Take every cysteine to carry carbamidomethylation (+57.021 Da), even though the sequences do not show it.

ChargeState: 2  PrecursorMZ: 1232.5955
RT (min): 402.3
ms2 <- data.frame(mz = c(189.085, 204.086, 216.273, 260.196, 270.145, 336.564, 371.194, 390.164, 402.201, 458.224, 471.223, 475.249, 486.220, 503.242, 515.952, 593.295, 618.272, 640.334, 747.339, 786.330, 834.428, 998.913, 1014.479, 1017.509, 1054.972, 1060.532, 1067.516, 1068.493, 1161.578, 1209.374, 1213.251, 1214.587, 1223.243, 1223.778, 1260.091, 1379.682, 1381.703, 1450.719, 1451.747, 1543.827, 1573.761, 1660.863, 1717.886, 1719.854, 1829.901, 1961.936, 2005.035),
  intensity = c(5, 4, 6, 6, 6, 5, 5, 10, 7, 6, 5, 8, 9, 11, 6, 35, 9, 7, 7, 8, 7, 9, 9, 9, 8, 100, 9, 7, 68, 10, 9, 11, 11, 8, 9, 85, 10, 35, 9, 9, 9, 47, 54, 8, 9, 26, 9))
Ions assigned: 260.196 y2 +LK; 593.295 y5 +SMD; 834.428 y7 +QI; 1060.532 y9 +PE; 1161.578 y10 +T; 1379.682 y12 +FA; 1450.719 y13 +A; 1660.863 y15 +PL; 1717.886 y16 +G; 1961.936 y18 +DE; 189.085 b2 +TS; 390.164 b4 +SN; 503.242 b5 +I; 618.272 b6 +D; 1014.479 b10; 1829.901 y17-NH3; 486.220 b5-NH3; 786.330 b8-H2O; 1067.516 b11-H2O; 1068.493 b11-NH3; 1214.587 b12-H2O; 475.249 a5; 270.145 internal-ATP; 371.194 internal-EQI; 458.224 internal-EQIS
Proposed peptide: TSSNIDEGPLAFATPEQISMDLK
Match probability: 0.99
Other possibilities: none in contention
Modified residues: none
Chemical formula: C106H170N26O39S
Theoretical neutral mass: 2463.1839 Da
Mass error: -3.0 ppm
Matched intensity: 77%
Bond coverage: 13 of 22
Protein: ATP-dependent RNA helicase A (DHX9, Q08211)
Stretches of unproven order: T1-S2, S3-N4, P9-L10, F12-A13, P15-E16, Q17-I18, S19-D21, L22-K23

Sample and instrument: The sample comes from Homo sapiens. Conditions of this sample: material: cell lysate tryptic digest; method: 1D RP UHPLC-MS/MS, 600 min gradient. The method of fragmentation was HCD.